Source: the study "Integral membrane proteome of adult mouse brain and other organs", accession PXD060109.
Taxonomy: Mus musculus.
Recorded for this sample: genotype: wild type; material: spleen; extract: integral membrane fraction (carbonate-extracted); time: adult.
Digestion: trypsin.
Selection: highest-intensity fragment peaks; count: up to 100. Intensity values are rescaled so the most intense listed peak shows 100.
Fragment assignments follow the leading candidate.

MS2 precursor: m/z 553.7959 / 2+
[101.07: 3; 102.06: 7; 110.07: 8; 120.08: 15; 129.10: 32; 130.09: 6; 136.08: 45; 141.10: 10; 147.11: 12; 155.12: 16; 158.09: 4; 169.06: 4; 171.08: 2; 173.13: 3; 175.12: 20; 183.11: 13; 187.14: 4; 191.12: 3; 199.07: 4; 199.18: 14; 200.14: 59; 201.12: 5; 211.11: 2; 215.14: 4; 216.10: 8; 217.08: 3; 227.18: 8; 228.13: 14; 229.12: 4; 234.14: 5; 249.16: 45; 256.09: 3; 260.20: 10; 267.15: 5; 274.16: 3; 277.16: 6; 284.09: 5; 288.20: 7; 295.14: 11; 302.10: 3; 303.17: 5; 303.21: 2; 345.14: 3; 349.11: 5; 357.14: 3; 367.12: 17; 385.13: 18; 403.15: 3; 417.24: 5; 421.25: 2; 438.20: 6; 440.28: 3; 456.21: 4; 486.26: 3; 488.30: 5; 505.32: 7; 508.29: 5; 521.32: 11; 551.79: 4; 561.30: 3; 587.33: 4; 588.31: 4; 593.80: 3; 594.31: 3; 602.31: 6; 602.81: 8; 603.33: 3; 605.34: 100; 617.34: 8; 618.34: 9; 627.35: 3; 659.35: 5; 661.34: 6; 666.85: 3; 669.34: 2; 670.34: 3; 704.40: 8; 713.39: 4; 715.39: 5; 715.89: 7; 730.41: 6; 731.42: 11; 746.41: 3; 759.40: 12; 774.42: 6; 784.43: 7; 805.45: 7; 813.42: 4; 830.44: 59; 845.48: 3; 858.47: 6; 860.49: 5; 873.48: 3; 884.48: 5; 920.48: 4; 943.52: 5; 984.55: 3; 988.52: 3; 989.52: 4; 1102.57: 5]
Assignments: 102.06 (E immonium) | 136.08 (Y immonium) | 158.09 (y1-NH3) | 175.12 (y1) | 249.16 (a2) | 277.16 (b2) | 288.20 (y2) | 417.24 (y3) | 627.35 (y5-H2O) | 759.40 (y6) | 813.42 (y7-NH3) | 830.44 (y7) | 943.52 (y8)
Peptide call: YIANT[Formyl]VELR (prob. 0.85)
Mods: formylation on T5
Chemical formula: C49H79N13O16
Backbone bonds with an ion: 6 of 8
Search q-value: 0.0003
Measured neutral mass: 1105.577 Da
Residues whose order the peaks leave open: N4-V6